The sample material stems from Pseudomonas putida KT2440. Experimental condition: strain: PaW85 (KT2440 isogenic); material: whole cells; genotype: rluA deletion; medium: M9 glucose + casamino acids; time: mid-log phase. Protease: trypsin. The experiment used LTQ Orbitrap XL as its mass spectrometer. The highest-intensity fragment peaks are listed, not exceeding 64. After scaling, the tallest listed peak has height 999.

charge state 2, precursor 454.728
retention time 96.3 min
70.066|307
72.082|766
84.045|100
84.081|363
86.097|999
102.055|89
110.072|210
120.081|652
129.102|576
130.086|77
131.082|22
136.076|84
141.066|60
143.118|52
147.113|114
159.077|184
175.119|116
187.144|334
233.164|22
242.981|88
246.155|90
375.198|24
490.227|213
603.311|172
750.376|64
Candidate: ASFLDEAR (confidence 99%)
Formula: C39H61N11O14 | Calculated monoisotopic mass: 907.4399 Da | Explained intensity: 48% | Bond coverage: 6 of 7 | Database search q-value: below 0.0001 | Protein match: Acyl-CoA dehydrogenase (PP_3638, Q88GT0) | Protein positions: 251-258 | Protein's organism: Pseudomonas putida | Observed mass: 907.441 Da | Order not fixed by the main ion series: A1-S2
Marked peaks: 86.097 [immonium L/I], 120.081 [immonium F], 490.227 [y4], 159.077 [b2], 603.311 [y5], 175.119 [y1], 84.045 [immonium E-18], 246.155 [y2], 102.055 [immonium E], 750.376 [y6], 141.066 [b2-18], 375.198 [y3], 131.082 [a2]